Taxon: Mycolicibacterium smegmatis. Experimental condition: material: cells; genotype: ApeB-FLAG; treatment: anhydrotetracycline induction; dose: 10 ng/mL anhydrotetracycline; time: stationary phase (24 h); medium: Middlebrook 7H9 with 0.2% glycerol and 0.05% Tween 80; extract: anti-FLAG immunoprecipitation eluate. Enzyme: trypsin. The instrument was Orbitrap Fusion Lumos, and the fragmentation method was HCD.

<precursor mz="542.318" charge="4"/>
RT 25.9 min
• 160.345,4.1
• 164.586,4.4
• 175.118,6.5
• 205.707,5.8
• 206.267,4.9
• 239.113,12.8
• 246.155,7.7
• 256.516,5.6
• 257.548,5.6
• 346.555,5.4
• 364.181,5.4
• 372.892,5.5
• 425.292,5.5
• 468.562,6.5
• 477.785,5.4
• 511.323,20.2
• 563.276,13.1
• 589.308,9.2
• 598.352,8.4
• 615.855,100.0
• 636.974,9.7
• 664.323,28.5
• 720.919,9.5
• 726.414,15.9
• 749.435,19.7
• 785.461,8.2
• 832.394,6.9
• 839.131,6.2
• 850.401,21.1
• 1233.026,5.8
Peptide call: ITRPRPPVAQGGPLGASPPAVK
Confidence: 90%
Not ruled out: none
Mods: none | Molecular formula: C97H164N30O26 | Intensity explained: 48% | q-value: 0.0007 | Observed mass: 2165.243 Da
Marked peaks:
• 160.345,4.1 = ?
• 164.586,4.4 = ?
• 175.118,6.5 = ?
• 205.707,5.8 = ?
• 206.267,4.9 = ?
• 239.113,12.8 = ?
• 246.155,7.7 = ?
• 256.516,5.6 = ?
• 257.548,5.6 = ?
• 346.555,5.4 = ?
• 364.181,5.4 = ?
• 372.892,5.5 = b10³⁺
• 425.292,5.5 = ?
• 468.562,6.5 = ?
• 477.785,5.4 = ?
• 511.323,20.2 = y5
• 563.276,13.1 = ?
• 589.308,9.2 = ?
• 598.352,8.4 = y6
• 615.855,100.0 = b12²⁺
• 636.974,9.7 = ?
• 664.323,28.5 = ?
• 720.919,9.5 = b14²⁺
• 726.414,15.9 = y8
• 749.435,19.7 = b15²⁺
• 785.461,8.2 = ?
• 832.394,6.9 = ?
• 839.131,6.2 = ?
• 850.401,21.1 = ?
• 1233.026,5.8 = ?